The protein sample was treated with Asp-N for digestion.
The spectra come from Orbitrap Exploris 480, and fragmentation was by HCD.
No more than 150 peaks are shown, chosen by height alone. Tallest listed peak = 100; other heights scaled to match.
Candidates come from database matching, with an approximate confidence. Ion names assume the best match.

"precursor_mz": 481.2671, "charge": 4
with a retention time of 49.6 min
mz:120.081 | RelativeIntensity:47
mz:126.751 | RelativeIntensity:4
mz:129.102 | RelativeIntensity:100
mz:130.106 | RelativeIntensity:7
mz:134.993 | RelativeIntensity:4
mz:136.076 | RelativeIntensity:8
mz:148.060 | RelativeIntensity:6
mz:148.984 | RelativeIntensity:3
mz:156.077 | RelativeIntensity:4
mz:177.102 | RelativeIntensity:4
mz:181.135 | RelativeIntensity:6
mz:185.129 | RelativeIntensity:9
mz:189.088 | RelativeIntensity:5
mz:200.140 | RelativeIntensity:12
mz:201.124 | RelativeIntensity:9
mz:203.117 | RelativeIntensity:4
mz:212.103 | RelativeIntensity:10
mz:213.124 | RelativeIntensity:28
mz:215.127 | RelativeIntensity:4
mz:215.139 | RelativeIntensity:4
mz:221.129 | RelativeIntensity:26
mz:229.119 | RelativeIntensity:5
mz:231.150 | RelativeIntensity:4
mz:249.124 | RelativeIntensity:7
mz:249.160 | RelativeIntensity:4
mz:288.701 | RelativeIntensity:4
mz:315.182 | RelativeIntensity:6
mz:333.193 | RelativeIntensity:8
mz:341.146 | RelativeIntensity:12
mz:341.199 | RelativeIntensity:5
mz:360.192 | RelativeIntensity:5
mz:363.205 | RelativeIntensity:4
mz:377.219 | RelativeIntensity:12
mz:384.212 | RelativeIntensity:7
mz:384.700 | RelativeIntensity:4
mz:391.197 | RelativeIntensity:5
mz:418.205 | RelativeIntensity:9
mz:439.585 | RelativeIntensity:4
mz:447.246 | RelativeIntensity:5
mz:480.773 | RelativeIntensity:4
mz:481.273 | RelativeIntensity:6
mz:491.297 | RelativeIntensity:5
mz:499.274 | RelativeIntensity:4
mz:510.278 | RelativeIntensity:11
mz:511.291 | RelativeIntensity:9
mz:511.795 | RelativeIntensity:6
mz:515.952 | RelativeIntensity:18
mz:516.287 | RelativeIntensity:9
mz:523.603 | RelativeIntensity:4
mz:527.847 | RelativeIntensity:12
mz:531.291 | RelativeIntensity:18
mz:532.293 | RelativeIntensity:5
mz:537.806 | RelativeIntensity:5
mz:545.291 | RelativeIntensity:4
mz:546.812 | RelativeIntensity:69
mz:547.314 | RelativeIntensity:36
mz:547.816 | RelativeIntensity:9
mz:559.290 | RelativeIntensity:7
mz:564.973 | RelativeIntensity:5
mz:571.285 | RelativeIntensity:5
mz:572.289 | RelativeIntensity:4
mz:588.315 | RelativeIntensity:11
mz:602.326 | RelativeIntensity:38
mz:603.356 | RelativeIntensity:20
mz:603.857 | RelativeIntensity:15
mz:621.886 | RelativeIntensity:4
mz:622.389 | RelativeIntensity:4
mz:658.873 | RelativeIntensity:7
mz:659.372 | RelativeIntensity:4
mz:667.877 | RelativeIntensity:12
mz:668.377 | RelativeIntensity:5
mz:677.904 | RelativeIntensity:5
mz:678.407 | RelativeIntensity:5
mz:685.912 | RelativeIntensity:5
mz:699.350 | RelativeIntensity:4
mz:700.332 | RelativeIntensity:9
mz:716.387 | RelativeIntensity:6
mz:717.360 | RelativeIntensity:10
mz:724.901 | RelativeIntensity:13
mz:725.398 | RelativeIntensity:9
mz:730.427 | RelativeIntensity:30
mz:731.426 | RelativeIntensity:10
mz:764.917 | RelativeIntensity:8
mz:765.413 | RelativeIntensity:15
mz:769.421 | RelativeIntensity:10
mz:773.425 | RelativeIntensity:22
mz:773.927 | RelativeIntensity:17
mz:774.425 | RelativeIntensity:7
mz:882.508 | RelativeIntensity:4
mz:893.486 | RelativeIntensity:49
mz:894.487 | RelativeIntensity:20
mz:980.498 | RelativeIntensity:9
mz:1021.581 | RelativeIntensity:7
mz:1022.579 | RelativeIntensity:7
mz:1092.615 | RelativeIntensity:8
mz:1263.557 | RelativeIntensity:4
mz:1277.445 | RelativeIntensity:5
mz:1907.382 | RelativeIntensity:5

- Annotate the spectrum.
  148.060,y1+ +E
418.205,y4+ +RGG
531.291,y5+ +I
602.326,y6+ +A
730.427,y7+ +K
893.486,y8+ +Y
447.246,y8++
1021.581,y9+ +K
511.291,y9++
341.199,y9+++
1092.615,y10+ +A
546.812,y10++
603.356,y11++ +I
667.877,y12++ +E
724.901,y13++ +N
773.425,y14++ +P
515.952,y14+++
564.973,y15+++ +F
377.219,b3+ +KTF
588.315,b5+ +PN
717.360,b6+ +E
537.806,y10-H2O++
658.873,y12-H2O++
716.387,y13-NH3++
764.917,y14-NH3++
213.124,b2-NH3+
360.192,b3-NH3+
571.285,b5-NH3+
699.350,b6-H2O+
700.332,b6-NH3+
185.129,IA internal
200.140,AK internal
212.103,PN internal
221.129,TF-CO internal
249.124,TF internal
341.146,PNE internal
363.205,AKY internal
491.297,AKYK internal
120.081,imm(F)
136.076,imm(Y)
511.795,y9++ 13C
516.287,y14+++ 13C
532.293,y5+ 13C
547.314,y10++ 13C
547.816,y10++ 13C2
603.857,y11++ 13C
659.372,y12-H2O++ 13C
668.377,y12++ 13C
725.398,y13++ 13C
731.426,y7+ 13C
765.413,y14-NH3++ 13C
773.927,y14++ 13C
774.425,y14++ 13C2
894.487,y8+ 13C
1022.579,y9+ 13C

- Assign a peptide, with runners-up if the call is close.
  {"KTFPNEIAKYKAIRGGE": "confident, 99%"}

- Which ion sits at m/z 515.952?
  At m/z 515.952 the ion is y14+++, which denotes the last 14 residues (PNEIAKYKAIRGGE), charge 3+.

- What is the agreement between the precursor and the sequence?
  Error -1.5 ppm vs. calculated m/z 481.2678.

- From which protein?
  Mediator of RNA polymerase II transcription subunit 10 (LOC113497474, A0A7E5VWX4), residues 115 to 131.